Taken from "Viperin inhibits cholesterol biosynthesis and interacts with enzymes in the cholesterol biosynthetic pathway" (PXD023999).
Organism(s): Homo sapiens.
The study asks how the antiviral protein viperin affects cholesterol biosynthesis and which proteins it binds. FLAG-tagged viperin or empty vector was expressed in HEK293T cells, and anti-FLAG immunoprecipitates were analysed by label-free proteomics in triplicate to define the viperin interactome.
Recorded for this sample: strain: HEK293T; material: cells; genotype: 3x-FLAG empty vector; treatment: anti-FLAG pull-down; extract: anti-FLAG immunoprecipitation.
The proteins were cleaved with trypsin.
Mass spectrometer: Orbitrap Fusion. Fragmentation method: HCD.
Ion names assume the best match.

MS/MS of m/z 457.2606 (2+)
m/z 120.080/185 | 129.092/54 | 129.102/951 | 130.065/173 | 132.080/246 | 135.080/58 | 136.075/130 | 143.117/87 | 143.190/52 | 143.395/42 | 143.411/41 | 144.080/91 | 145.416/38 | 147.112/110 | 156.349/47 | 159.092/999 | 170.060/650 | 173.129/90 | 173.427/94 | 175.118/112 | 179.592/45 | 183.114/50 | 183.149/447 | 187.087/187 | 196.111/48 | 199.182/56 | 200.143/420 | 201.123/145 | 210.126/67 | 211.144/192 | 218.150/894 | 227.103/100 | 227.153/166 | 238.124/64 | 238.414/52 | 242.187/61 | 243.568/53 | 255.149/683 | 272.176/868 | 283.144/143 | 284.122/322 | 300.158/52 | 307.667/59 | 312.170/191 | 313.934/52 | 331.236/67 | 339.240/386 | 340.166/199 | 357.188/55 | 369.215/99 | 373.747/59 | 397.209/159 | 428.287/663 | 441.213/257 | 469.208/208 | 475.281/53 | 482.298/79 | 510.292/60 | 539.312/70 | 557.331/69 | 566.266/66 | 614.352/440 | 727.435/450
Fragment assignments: W immonium at 159.092, y2-NH3+ at 201.123, y2+ at 218.150, a2+ at 272.176, int. GEP at 284.122, int. LGE at 300.158, y3+ at 331.236, int. PIK at 339.240, b3+ at 357.188, int. LGEP at 397.209, y4+ at 428.287, y5+ at 557.331, y6+ at 614.352, y7+ at 727.435
Interpretation: WLGEPIKA (0.99)
PTMs: none | Chemical formula: C44H68N10O11 | Intensity explained: 42% | Backbone bonds with an ion: 6 of 7 | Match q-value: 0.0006 | Protein: Protein arginine N-methyltransferase 5 (PRMT5, O14744) | Protein positions: 221-228 | Organism: Homo sapiens